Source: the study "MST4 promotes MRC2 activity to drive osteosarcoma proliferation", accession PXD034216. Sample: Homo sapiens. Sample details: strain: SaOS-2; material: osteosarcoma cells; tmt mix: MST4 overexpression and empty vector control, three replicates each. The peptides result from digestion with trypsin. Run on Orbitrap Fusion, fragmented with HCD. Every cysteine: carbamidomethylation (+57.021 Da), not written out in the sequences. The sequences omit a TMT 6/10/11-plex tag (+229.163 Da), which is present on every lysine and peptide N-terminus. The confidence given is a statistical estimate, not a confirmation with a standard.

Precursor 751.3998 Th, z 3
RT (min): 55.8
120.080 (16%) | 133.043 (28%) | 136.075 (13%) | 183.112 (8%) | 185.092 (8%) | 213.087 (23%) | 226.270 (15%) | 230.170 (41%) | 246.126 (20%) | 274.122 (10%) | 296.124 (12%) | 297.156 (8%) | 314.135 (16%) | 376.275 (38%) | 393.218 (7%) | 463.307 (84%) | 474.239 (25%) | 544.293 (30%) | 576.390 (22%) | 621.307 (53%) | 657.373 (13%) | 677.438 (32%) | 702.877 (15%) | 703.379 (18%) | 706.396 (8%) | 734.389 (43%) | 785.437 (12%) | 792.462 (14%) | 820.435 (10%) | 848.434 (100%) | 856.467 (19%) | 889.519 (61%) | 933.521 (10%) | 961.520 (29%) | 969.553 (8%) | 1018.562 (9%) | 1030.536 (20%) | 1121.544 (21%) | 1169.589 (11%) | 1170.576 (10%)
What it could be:
#1 EDFLNICIEPDTISK, 0.99
Elemental formula: C94[13C]8H164N20[15N]2O32S | Calculated mass: 2251.1812 Da | Error: -1.6 ppm | Bond coverage: 13 of 14 | Neutral mass: 2251.178 Da
Assigned peaks: 120.080 [imm F]; 133.043 [imm C(cam)]; 185.092 [int PD-CO]; 213.087 [int PD]; 230.170 [intact tag]; 246.126 [int IC-CO]; 274.122 [int IC]; 296.124 [int PDT-H2O]; 314.135 [int PDT]; 376.275 [y1]; 463.307 [y2]; 474.239 [b2]; 576.390 [y3]; 621.307 [b3]; 677.438 [y4]; 702.877 [y10++]; 703.379 [y10++ 13C]; 706.396 [a4]; 734.389 [b4]; 792.462 [y5]; 820.435 [a5]; 848.434 [b5]; 889.519 [y6]; 933.521 [a6]; 961.520 [b6]; 1018.562 [y7]; 1121.544 [b7]